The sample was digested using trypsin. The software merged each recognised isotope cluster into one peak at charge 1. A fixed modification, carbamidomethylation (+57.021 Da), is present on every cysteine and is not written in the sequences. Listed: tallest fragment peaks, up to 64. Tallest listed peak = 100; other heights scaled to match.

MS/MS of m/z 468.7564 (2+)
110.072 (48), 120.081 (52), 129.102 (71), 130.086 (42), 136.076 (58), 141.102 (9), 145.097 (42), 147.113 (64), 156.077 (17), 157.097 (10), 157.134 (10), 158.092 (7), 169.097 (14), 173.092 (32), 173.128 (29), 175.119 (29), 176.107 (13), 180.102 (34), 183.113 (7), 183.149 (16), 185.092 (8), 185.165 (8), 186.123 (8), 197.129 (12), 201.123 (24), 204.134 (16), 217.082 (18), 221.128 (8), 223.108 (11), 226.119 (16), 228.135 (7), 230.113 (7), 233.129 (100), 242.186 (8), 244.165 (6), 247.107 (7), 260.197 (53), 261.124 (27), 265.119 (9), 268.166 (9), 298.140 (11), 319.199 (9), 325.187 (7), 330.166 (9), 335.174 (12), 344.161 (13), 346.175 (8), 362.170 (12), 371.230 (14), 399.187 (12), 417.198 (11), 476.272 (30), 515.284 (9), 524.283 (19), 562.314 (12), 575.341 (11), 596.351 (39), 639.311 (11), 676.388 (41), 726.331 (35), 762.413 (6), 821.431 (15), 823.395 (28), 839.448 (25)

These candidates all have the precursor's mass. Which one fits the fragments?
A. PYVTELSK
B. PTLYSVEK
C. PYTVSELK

Answer: C (PYTVSELK).

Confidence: 99%
Fragment ions: y1+ (147.11), y2+ (260.20), y4+ (476.27), y5+ (575.34), y6+ (676.39), y7+ (839.45), b2+ (261.12), b3+ (362.17), y1-H2O+ (129.10), y1-NH3+ (130.09), y2-H2O+ (242.19), y3-H2O+ (371.23), b3-H2O+ (344.16), a2+ (233.13), internal SEL (330.17), internal TVSE (417.20), imm. Y (136.08)